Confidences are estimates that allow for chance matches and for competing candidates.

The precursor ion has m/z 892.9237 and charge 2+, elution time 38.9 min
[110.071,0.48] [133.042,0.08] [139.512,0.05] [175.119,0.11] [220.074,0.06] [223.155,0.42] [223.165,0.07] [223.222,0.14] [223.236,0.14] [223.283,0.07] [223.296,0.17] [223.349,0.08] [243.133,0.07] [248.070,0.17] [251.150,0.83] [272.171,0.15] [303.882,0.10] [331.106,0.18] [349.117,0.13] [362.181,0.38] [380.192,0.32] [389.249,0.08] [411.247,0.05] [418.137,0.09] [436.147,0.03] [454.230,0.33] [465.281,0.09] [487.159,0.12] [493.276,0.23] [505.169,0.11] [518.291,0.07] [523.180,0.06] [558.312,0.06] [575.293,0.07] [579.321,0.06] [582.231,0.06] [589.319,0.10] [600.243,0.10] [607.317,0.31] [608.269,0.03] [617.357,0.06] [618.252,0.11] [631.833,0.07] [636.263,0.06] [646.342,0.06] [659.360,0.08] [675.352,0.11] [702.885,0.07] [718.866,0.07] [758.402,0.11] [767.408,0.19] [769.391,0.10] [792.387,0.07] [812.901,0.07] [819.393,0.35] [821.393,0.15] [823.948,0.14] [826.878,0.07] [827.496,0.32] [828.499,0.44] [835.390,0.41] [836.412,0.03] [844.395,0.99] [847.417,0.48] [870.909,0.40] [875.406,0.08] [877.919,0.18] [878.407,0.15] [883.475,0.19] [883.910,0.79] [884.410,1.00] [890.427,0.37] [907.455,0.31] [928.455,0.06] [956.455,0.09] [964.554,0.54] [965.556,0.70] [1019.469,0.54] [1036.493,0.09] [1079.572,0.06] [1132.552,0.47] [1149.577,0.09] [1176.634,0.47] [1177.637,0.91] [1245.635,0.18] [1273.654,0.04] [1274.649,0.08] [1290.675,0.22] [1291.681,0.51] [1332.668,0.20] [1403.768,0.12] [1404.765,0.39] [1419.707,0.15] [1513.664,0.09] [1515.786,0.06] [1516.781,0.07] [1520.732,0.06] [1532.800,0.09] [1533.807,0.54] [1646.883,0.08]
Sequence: C(cam)STSSLLEAC(cam)TFRRP, 0.99
Modifications: carbamidomethylation on C1 and carbamidomethylation on C10
Protein: Serotransferrin (TF, P02787)
Protein's organism: Homo sapiens
Order not shown by the fragments: C10-R13
Labelled peaks: 272.171 (y2), 836.412 (y6), 907.455 (y7), 454.230 (y7(2+)), 1036.493 (y8), 1149.577 (y9), 575.293 (y9(2+)), 631.833 (y10(2+)), 675.352 (y11(2+)), 718.866 (y12(2+)), 769.391 (y13(2+)), 812.901 (y14(2+)), 248.070 (b2), 349.117 (b3), 436.147 (b4), 523.180 (b5), 636.263 (b6), 1513.664 (b13), 835.390 (b14(2+)), 411.247 (y3-NH3), 558.312 (y4-NH3), 659.360 (y5-NH3), 819.393 (y6-NH3), 890.427 (y7-NH3), 1019.469 (y8-NH3), 1132.552 (y9-NH3), 1245.635 (y10-NH3), 1332.668 (y11-NH3), 1419.707 (y12-NH3), 1520.732 (y13-NH3), 331.106 (b3-H2O), 418.137 (b4-H2O), 505.169 (b5-H2O), 618.252 (b6-H2O), 826.878 (b14-NH3(2+)), 133.042 (a1), 220.074 (a2), 608.269 (a6), 883.910 (p-H2O(2+)), 884.410 (p-NH3(2+))
Likely co-fragmented peptide: HLEINPDHPIVETLR, charge 2, m/z 891.98; its peaks: 175.119 (y1), 251.150 (b2), 380.192 (b3), 389.249 (y3), 493.276 (b4), 518.291 (y4), 607.317 (b5), 617.357 (y5), 827.496 (y7), 956.455 (b8), 964.554 (y8), 1176.634 (y10), 1290.675 (y11), 1403.768 (y12), 1532.800 (y13)

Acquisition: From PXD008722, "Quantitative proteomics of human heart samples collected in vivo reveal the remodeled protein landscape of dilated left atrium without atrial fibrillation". Sample source (organism): Homo sapiens. Sample conditions: material: right atrium biopsy; clinical group: mitral valve regurgitation; fraction: 12. The enzyme used for digestion was trypsin. The peptide ions were fragmented by HCD; the mass spectrometer was Q Exactive.